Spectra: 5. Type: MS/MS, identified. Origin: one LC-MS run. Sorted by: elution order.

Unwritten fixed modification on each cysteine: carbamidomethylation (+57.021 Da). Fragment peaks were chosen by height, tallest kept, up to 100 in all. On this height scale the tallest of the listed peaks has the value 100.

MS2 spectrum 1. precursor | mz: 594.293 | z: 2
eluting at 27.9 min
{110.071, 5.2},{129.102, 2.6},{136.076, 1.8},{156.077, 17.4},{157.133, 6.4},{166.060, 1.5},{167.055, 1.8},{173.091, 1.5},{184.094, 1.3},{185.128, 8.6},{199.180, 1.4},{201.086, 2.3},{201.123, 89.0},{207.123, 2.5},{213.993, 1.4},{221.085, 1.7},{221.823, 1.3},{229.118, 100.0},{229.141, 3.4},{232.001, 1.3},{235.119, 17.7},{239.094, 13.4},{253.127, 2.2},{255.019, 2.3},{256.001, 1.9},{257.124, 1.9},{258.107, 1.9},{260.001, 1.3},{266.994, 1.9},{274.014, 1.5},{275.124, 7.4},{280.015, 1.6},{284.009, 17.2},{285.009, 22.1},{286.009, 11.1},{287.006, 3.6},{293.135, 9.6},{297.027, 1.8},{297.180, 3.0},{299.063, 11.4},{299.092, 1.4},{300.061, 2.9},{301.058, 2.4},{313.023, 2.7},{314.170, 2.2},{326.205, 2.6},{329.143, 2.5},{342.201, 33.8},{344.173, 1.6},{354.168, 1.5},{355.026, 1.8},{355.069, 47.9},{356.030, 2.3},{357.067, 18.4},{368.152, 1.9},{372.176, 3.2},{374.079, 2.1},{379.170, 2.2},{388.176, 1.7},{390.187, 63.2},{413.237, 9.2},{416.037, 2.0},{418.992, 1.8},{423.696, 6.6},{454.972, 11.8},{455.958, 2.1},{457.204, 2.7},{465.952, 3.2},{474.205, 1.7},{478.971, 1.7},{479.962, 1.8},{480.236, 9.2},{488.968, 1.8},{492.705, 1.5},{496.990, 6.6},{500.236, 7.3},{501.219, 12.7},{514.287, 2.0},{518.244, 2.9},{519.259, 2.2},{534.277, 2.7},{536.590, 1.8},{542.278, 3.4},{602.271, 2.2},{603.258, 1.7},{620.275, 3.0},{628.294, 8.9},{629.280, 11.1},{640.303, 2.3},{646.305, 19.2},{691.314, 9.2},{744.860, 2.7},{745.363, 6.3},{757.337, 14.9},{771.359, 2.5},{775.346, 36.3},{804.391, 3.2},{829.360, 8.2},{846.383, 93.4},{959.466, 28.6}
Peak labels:
| m/z | ion |
|---|---|
| 156.077 | y1 +H |
| 293.135 | y2 +H |
| 390.187 | y3 +P |
| 518.244 | y4 +Q |
| 646.305 | y5 +Q |
| 775.346 | y6 +E |
| 388.176 | y6^2+ |
| 846.383 | y7 +A |
| 423.696 | y7^2+ |
| 959.466 | y8 +L |
| 480.236 | y8^2+ |
| 229.118 | b2 +DL |
| 342.201 | b3 +L |
| 413.237 | b4 +A |
| 542.278 | b5 +E |
| 275.124 | y2-H2O |
| 372.176 | y3-H2O |
| 500.236 | y4-H2O |
| 501.219 | y4-NH3 |
| 629.280 | y5-NH3 |
| 757.337 | y6-H2O |
| 379.170 | y6-H2O^2+ |
| 829.360 | y7-NH3 |
| 201.123 | a2 |
| 514.287 | a5 |
| 157.133 | int(LA-CO) |
| 173.091 | int(AE-CO) |
| 185.128 | int(LA) |
| 201.086 | int(AE) |
| 207.123 | int(PH-CO) |
| 235.119 | int(PH) |
| 257.124 | int(QQ) |
| 258.107 | int(EQ) |
| 314.170 | int(LAE) |
| 329.143 | int(AEQ) |
| 457.204 | int(AEQQ) |
| 110.071 | immonium H |
Hits: {"DLLAEQQPHH": 0.99}
Calculated monoisotopic mass: 1186.5731 Da
Share of listed intensity explained: 69%
Bond coverage: 8 of 9
Order not shown by the fragments: D1-L2

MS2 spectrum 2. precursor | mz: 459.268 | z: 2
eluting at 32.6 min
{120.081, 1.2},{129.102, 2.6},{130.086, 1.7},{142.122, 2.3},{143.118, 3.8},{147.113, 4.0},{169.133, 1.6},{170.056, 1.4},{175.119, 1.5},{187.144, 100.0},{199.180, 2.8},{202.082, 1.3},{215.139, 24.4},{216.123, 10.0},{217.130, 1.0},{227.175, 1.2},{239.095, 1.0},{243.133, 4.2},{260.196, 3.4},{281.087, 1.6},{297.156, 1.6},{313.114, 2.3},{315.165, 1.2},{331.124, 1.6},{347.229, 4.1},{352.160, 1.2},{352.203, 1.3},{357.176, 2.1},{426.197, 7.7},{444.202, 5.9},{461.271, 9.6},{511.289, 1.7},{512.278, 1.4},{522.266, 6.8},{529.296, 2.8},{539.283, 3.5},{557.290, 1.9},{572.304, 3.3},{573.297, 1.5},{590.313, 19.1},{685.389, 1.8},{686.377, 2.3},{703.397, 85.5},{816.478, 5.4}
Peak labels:
| m/z | ion |
|---|---|
| 147.113 | y1 +K |
| 260.196 | y2 +I |
| 347.229 | y3 +S |
| 461.271 | y4 +N |
| 590.313 | y5 +E |
| 703.397 | y6 +L |
| 352.203 | y6^2+ |
| 816.478 | y7 +L |
| 215.139 | b2 +TL |
| 129.102 | y1-H2O |
| 130.086 | y1-NH3 |
| 572.304 | y5-H2O |
| 685.389 | y6-H2O |
| 686.377 | y6-NH3 |
| 187.144 | a2 |
| 199.180 | int(LL-CO) |
| 202.082 | int(NS) |
| 227.175 | int(LL) |
| 243.133 | int(LE) |
| 297.156 | int(NSI-H2O) |
| 313.114 | int(ENS-H2O) |
| 315.165 | int(NSI) |
| 331.124 | int(ENS) |
| 357.176 | int(LEN) |
Hits: {"TLLENSIK": 0.99}
Calculated monoisotopic mass: 916.5229 Da
Share of listed intensity explained: 83%
Bond coverage: 7 of 7
Order not shown by the fragments: none

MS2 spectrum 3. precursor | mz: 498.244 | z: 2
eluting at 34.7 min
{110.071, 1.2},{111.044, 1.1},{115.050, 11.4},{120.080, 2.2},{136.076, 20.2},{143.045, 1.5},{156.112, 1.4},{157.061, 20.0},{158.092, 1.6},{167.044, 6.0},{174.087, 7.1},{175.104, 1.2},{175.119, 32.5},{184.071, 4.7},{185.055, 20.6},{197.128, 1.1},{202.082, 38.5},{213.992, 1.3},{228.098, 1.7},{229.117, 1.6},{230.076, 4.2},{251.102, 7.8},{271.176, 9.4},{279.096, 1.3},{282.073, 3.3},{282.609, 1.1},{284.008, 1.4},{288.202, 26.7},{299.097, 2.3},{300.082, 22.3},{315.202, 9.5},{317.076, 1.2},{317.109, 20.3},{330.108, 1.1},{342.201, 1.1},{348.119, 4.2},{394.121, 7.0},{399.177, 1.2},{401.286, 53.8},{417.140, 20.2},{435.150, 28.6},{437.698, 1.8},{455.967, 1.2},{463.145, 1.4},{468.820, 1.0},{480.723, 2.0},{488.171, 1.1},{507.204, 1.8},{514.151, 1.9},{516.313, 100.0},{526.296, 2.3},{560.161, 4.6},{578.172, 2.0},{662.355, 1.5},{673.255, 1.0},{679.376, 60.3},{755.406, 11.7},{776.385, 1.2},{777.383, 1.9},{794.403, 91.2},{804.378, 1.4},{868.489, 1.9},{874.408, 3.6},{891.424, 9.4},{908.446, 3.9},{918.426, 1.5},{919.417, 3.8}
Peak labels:
| m/z | ion |
|---|---|
| 175.119 | y1 +R |
| 288.202 | y2 +L |
| 401.286 | y3 +I |
| 516.313 | y4 +D |
| 679.376 | y5 +Y |
| 794.403 | y6 +D |
| 908.446 | y7 +N |
| 202.082 | b2 +SN |
| 317.109 | b3 +D |
| 158.092 | y1-NH3 |
| 271.176 | y2-NH3 |
| 662.355 | y5-NH3 |
| 776.385 | y6-H2O |
| 777.383 | y6-NH3 |
| 891.424 | y7-NH3 |
| 184.071 | b2-H2O |
| 185.055 | b2-NH3 |
| 299.097 | b3-H2O |
| 300.082 | b3-NH3 |
| 463.145 | b4-NH3 |
| 578.172 | b5-NH3 |
| 174.087 | a2 |
| 229.117 | int(DI) |
| 230.076 | int(ND) |
| 251.102 | int(DY-CO) |
| 279.096 | int(DY) |
| 342.201 | int(DIL) |
| 394.121 | int(DYD) |
| 507.204 | int(DYDI) |
| 136.076 | immonium Y |
Hits: {"SNDYDILR": 0.99}
Calculated monoisotopic mass: 994.4720 Da
Share of listed intensity explained: 77%
Bond coverage: 7 of 7
Order not shown by the fragments: none

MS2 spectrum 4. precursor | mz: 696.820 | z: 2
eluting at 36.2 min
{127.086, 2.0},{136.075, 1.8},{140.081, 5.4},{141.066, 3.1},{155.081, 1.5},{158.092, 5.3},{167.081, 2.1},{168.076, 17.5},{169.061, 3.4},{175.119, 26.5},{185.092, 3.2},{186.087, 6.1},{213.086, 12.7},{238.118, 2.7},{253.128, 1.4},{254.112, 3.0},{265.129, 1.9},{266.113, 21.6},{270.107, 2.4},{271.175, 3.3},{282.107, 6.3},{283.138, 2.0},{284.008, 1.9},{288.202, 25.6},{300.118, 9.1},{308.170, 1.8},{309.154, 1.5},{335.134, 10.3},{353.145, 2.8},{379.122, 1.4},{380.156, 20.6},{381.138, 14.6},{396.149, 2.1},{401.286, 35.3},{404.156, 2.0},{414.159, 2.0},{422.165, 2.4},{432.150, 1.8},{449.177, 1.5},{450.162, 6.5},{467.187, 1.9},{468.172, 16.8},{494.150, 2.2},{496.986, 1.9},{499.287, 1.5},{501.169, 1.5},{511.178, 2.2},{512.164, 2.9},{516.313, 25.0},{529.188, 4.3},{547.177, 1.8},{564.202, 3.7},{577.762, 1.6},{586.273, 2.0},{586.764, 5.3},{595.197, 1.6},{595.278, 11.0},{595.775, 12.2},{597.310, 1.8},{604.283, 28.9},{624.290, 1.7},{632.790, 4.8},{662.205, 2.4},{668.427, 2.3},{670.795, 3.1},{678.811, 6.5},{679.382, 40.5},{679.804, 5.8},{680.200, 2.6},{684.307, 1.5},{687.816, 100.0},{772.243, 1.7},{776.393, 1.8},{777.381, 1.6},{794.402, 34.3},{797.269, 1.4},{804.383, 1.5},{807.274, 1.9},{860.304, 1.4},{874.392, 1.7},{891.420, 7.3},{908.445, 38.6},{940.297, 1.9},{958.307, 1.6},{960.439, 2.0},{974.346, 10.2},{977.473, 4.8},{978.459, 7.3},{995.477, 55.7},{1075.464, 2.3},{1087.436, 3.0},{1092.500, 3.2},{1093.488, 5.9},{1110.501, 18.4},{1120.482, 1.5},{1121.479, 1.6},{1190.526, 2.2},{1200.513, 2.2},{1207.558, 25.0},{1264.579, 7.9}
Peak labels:
| m/z | ion |
|---|---|
| 175.119 | y1 +R |
| 288.202 | y2 +L |
| 401.286 | y3 +I |
| 516.313 | y4 +D |
| 679.382 | y5 +Y |
| 794.402 | y6 +D |
| 908.445 | y7 +N |
| 995.477 | y8 +S |
| 1110.501 | y9 +D |
| 1207.558 | y10 +P |
| 604.283 | y10^2+ |
| 1264.579 | y11 +G |
| 632.790 | y11^2+ |
| 186.087 | b2 +QG |
| 283.138 | b3 +P |
| 271.175 | y2-NH3 |
| 499.287 | y4-NH3 |
| 776.393 | y6-H2O |
| 777.381 | y6-NH3 |
| 891.420 | y7-NH3 |
| 977.473 | y8-H2O |
| 978.459 | y8-NH3 |
| 1092.500 | y9-H2O |
| 1190.526 | y10-NH3 |
| 595.278 | y10-H2O^2+ |
| 168.076 | b2-H2O |
| 169.061 | b2-NH3 |
| 265.129 | b3-H2O |
| 266.113 | b3-NH3 |
| 380.156 | b4-H2O |
| 381.138 | b4-NH3 |
| 467.187 | b5-H2O |
| 468.172 | b5-NH3 |
| 860.304 | b8-NH3 |
| 974.346 | b9-H2O |
| 1087.436 | b10-H2O |
| 1200.513 | b11-H2O |
| 158.092 | a2 |
| 687.816 | parent-H2O^2+ |
| 127.086 | int(GP-CO) |
| 155.081 | int(GP) |
| 185.092 | int(PD-CO) |
| 213.086 | int(PD) |
| 270.107 | int(GPD) |
| 282.107 | int(PDS-H2O) |
| 300.118 | int(PDS) |
| 414.159 | int(PDSN) |
| 529.188 | int(PDSND) |
| 136.075 | immonium Y |
| 595.775 | y10-H2O^2+ iso1 |
Hits: {"QGPDSNDYDILR": 0.99}
Calculated monoisotopic mass: 1391.6317 Da
Share of listed intensity explained: 84%
Bond coverage: 11 of 11
Order not shown by the fragments: none

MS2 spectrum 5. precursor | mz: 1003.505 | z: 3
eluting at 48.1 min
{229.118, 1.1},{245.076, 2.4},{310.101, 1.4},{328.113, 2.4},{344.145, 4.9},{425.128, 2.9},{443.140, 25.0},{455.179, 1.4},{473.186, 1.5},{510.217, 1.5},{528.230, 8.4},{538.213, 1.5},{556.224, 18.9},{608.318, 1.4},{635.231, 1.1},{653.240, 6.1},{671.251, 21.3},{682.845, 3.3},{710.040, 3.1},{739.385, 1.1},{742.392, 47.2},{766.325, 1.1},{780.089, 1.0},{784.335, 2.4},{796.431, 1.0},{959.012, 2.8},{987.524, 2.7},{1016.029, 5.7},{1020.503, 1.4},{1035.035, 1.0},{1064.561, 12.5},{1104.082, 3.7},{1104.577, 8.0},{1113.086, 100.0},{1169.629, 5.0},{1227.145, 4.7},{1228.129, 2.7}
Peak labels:
| m/z | ion |
|---|---|
| 608.318 | y6 |
| 1020.503 | y10 |
| 682.845 | y13^2+ +STR |
| 739.385 | y14^2+ +I |
| 959.012 | y18^2+ |
| 987.524 | y19^2+ +G |
| 1016.029 | y20^2+ +G |
| 1064.561 | y21^2+ +P |
| 1113.086 | y22^2+ +P |
| 1169.629 | y23^2+ +L |
| 1227.145 | y24^2+ +D |
| 328.113 | b3 +[-17.0265]-QSE |
| 443.140 | b4 +D |
| 556.224 | b5 +L |
| 671.251 | b6 +D |
| 784.335 | b7 +L |
| 1104.082 | y22-H2O^2+ |
| 1104.577 | y22-NH3^2+ |
| 310.101 | b3-H2O |
| 425.128 | b4-H2O |
| 538.213 | b5-H2O |
| 653.240 | b6-H2O |
| 766.325 | b7-H2O |
| 528.230 | a5 |
| 229.118 | int(DL) |
| 245.076 | int(ED) |
| 344.145 | int(DLD) |
| 473.186 | int(EDLD) |
Hits: {"[-17.0265]-QSEDLDLPPGGPTQIISTRPSVEAFGGTR": 0.90}
Calculated monoisotopic mass: 3007.4887 Da
Share of listed intensity explained: 81%
Bond coverage: 13 of 28
Order not shown by the fragments: Q1-E3, P12-I15, S17-R19, P20-E23, A24-R29

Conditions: Species: Homo sapiens. Which fragmentation method? HCD.